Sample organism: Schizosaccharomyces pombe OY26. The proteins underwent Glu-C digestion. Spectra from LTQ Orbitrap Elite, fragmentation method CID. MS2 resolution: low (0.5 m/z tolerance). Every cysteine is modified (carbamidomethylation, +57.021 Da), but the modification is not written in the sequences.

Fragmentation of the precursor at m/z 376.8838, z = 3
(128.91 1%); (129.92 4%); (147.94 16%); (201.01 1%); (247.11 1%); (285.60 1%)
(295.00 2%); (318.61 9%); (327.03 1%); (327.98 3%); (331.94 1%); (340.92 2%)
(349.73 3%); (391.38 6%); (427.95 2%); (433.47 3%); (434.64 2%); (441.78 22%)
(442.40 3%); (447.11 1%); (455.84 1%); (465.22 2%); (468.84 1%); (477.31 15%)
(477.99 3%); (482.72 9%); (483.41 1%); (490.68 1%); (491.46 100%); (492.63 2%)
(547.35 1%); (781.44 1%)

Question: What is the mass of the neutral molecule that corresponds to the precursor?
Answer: In daltons, 1127.630, from (m/z − 1.00728) × 3.

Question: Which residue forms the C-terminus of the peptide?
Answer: E (glutamate).

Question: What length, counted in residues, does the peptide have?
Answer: 10 residues long.

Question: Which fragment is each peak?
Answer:
b9++ 491.46
b8++ 441.78
y1 147.94
b9-NH3++ or b9-H2O++ 482.72
y1-H2O 129.92
y8++ 465.22

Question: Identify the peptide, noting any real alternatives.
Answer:
* AEKVARNIVE (99%)

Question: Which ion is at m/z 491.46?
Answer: m/z 491.46 is labelled b9++, which refers to the first 9 residues (AEKVARNIV), charge 2+.

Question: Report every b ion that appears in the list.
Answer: b8 and b9.

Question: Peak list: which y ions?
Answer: y1 and y8.